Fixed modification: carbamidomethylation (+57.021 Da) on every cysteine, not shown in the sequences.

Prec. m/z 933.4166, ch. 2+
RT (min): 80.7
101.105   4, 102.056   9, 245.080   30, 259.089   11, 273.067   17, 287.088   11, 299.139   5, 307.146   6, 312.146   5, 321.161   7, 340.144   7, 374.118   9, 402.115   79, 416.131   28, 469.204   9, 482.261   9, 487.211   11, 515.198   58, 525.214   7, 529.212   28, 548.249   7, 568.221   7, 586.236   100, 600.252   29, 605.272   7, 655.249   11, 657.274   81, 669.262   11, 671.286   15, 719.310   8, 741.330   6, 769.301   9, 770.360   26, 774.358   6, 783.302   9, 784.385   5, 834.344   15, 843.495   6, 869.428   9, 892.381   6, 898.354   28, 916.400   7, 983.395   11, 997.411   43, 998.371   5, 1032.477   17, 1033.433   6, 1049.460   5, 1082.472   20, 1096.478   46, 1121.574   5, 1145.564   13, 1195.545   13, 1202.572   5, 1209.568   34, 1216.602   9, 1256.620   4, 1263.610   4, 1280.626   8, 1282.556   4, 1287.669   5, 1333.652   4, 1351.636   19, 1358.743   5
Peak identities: 307.146 -> y2 +CK | 655.249 -> y6 | 769.301 -> y7 +N | 983.395 -> y9 +VD | 1082.472 -> y10 +V | 1195.545 -> y11 +L | 287.088 -> b2 +[Acetyl]-DE | 416.131 -> b3 +E | 529.212 -> b4 +I | 600.252 -> b5 +A | 671.286 -> b6 +A | 784.385 -> b7 +L | 259.089 -> a2 | 102.056 -> immonium E
Ranking:
  [Acetyl]-DEEIAALVVDNGSGM[Oxidation]CK 0.99
Modified residues: acetylation on the N-terminus and oxidation on M15 | Monoisotopic mass: 1864.8183 Da | Error: +0.2 ppm | Bond coverage: 10 of 16 | Protein: Actin, cytoplasmic 1 (actb1, A0A8C2DQ58) | Protein positions: 2-18 | Observed mass: 1864.819 Da | Order taken from the database: D1-E2, V9-D10, G12-M15, C16-K17

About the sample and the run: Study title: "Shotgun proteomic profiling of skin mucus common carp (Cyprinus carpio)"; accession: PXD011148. Source organism: Cyprinus carpio. Conditions of this sample: material: skin mucus; treatment: non-exposed control; group: non-exposed control. Proteolysis: trypsin. The data come from TripleTOF 5600.